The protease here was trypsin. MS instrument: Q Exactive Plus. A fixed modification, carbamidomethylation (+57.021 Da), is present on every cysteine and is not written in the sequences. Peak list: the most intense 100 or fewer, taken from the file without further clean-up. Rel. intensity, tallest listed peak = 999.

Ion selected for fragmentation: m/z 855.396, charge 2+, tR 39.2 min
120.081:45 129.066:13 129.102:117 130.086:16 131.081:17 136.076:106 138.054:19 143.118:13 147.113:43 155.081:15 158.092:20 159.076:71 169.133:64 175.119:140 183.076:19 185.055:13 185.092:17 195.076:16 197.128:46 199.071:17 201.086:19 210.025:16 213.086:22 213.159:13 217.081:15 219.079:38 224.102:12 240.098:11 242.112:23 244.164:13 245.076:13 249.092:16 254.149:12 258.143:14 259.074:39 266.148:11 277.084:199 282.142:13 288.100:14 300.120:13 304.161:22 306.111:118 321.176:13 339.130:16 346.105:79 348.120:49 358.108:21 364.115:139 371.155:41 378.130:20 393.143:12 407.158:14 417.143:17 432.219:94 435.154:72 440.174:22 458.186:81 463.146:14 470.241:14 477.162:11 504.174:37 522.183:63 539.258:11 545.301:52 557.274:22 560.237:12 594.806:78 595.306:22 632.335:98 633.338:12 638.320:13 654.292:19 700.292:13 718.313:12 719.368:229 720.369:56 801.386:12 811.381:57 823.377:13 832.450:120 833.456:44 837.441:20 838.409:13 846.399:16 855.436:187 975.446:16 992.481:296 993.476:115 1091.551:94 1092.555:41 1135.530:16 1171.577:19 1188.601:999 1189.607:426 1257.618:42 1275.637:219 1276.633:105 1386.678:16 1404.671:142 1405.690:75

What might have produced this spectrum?
SAM(ox)ESPVCLSSIQER (prob. 99%)

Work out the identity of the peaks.
1188.601 -> y10, 1189.607 -> y10 13C, 992.481 -> y8, 719.368 -> y6, 1275.637 -> y11, 277.084 -> int. M(ox)E, 1404.671 -> y12, 175.119 -> y1, 364.115 -> int. M(ox)ES, 832.450 -> y7, 306.111 -> b3, 993.476 -> y8 13C, 1276.633 -> y11 13C, 632.335 -> y5, 432.219 -> y3, 1091.551 -> y9, 458.186 -> b5-CH4SO, 346.105 -> int. M(ox)ES-H2O, 594.806 -> y10++, 435.154 -> b4, 159.076 -> b2, 169.133 -> int. PV-CO, 522.183 -> b5, 720.369 -> y6 13C, 545.301 -> y4, 348.120 -> int. AM(ox)E, 197.128 -> int. PV, 833.456 -> y7 13C, 1257.618 -> y11-H2O, 371.155 -> b4-CH4SO, 1092.555 -> y9 13C, 259.074 -> int. M(ox)E-H2O, 219.079 -> int. AM(ox), 504.174 -> b5-H2O, 242.112 -> b3-CH4SO, 557.274 -> int. PVCLS, 304.161 -> y2, 595.306 -> y10++ 13C, 158.092 -> y1-NH3, 1171.577 -> y10-NH3, 199.071 -> int. ES-H2O, 131.081 -> a2, 417.143 -> b4-H2O, 185.092 -> int. SP, 249.092 -> int. M(ox)E-CO, 975.446 -> y8-NH3, 217.081 -> int. ES, 288.100 -> b3-H2O, 407.158 -> a4, 470.241 -> int. PVCL, 638.320 -> y11++, 700.292 -> b7-H2O, 718.313 -> b7, 633.338 -> y5 13C

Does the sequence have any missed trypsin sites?
Zero.

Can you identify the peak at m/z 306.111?
The ion b3 gives the peak at m/z 306.111; it corresponds to the first 3 residues (SAM), charge 1+.